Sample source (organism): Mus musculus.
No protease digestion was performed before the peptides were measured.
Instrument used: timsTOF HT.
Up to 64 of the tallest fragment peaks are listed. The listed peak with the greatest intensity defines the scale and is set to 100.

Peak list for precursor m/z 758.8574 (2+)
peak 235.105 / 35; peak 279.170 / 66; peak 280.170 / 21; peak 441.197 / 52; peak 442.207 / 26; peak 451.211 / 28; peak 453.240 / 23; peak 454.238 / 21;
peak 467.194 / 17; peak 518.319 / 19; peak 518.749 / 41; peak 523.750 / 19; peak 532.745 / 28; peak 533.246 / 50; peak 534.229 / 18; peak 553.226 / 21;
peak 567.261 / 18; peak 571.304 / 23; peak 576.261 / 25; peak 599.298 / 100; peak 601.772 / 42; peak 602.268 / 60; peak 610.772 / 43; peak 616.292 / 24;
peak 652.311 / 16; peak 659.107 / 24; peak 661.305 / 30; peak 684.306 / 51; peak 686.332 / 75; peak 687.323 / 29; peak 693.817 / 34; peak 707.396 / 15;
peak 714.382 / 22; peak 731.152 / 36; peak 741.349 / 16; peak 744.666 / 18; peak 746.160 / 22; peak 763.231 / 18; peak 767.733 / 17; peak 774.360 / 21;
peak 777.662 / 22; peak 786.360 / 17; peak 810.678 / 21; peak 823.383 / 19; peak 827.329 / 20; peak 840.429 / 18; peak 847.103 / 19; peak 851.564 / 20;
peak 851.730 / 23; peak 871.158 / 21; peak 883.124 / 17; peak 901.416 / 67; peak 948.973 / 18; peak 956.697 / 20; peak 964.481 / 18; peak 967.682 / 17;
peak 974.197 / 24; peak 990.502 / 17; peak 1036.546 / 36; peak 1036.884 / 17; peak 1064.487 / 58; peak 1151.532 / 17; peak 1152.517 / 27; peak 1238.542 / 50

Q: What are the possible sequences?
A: MRDPVSSQYSSFL
How sure: 99%

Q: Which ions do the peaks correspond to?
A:
* 279.170 = y2
* 453.240 = y4
* 616.292 = y5
* 599.298 = b5
* 686.332 = b6
* 901.416 = b8
* 451.211 = b8²⁺
* 1064.487 = b9
* 532.745 = b9²⁺
* 1151.532 = b10
* 576.261 = b10²⁺
* 1238.542 = b11
* 442.207 = b8-H2O²⁺
* 523.750 = b9-H2O²⁺
* 567.261 = b10-H2O²⁺
* 610.772 = b11-H2O²⁺
* 684.306 = b12-H2O²⁺
* 571.304 = a5